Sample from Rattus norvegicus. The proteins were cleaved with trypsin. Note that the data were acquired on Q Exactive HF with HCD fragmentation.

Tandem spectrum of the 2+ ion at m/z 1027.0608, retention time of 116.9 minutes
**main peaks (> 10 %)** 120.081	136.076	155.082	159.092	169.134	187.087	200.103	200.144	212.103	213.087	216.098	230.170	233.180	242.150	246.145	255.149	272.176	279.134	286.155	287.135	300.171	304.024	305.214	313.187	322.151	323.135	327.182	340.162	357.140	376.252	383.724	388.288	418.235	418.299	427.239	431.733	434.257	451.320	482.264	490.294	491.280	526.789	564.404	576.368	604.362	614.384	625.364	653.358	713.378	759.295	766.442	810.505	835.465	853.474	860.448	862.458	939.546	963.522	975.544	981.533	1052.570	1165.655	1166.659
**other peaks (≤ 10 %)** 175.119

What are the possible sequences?
[+304.2071]-ANYLSQALQAGTVWIN [0.99]

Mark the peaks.
246.145  y2
376.252  b1
490.294  b2
653.358  b3
766.442  b4
853.474  b5
981.533  b6
1052.570  b7
1165.655  b8
835.465  b5-H2O
963.522  b6-H2O
625.364  a3
287.135  internal SQA
313.187  internal QAL
136.076  imm(Y)
159.092  imm(W)
305.214  tag ion
1166.659  b8 isotope

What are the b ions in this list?
b1, b2, b3, b4, b5, b6, b7 and b8.

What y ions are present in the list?
y2.